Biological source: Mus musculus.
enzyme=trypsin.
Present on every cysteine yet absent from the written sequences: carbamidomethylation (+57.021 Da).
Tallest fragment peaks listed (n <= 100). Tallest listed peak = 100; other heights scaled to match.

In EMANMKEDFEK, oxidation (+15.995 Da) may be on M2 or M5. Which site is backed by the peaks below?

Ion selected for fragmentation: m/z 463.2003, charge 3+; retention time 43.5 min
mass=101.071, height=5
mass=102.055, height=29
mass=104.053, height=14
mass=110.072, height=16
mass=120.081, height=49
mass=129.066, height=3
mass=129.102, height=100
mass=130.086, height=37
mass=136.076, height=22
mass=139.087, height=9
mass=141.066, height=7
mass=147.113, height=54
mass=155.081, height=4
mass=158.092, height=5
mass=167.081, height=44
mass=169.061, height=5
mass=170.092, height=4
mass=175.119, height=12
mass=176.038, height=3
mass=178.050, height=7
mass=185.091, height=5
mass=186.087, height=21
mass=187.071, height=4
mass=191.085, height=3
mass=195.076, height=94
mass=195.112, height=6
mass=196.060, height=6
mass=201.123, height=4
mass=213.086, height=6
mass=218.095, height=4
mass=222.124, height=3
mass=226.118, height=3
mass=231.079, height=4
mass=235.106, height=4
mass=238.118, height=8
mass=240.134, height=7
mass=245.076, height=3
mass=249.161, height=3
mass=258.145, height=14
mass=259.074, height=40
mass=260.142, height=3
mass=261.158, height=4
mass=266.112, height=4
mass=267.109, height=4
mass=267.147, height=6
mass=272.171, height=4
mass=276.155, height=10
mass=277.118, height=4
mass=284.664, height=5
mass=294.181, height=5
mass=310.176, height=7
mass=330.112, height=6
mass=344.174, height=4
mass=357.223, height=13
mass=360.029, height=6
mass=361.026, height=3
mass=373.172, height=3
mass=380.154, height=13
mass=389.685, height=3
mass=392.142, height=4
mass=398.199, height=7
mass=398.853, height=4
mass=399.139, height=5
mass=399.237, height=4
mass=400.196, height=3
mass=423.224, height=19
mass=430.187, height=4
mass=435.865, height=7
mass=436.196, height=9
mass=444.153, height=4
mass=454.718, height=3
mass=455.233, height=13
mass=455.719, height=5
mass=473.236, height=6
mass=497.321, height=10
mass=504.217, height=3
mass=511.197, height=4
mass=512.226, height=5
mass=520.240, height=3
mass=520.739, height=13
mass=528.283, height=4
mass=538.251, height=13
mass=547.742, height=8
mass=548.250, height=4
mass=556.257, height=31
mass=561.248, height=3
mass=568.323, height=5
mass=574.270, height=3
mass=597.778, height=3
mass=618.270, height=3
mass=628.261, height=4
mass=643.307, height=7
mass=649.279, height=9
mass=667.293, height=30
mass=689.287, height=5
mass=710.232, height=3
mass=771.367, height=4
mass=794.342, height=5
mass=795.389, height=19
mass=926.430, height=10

The modified site is M2, giving EM[+15.9949]ANMKEDFEK. On the basis of y8++ at 520.739, y9++ at 556.257 and y7 at 926.430, the site that fits is M2, not M5.

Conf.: firm, 99%
Annotated peaks: 102.06 -> a1, 104.05 -> Imm-M, 120.08 -> Imm-F, 129.10 -> y1-H2O, 130.09 -> y1-NH3, 147.11 -> y1, 213.09 -> b2-CH4SO, 258.15 -> y2-H2O, 259.07 -> b2-H2O, 276.16 -> y2, 330.11 -> b3-H2O, 373.17 -> int(KED), 389.69 -> y6-NH3++, 392.14 -> int(EDF), 398.20 -> y6++, 423.22 -> y3, 444.15 -> b4-H2O, 512.23 -> y8-NH3++, 520.24 -> y4-H2O, 520.74 -> y8++, 538.25 -> y4, 547.74 -> y9-NH3++, 556.26 -> y9++, 649.28 -> y5-H2O, 667.29 -> y5, 795.39 -> y6, 926.43 -> y7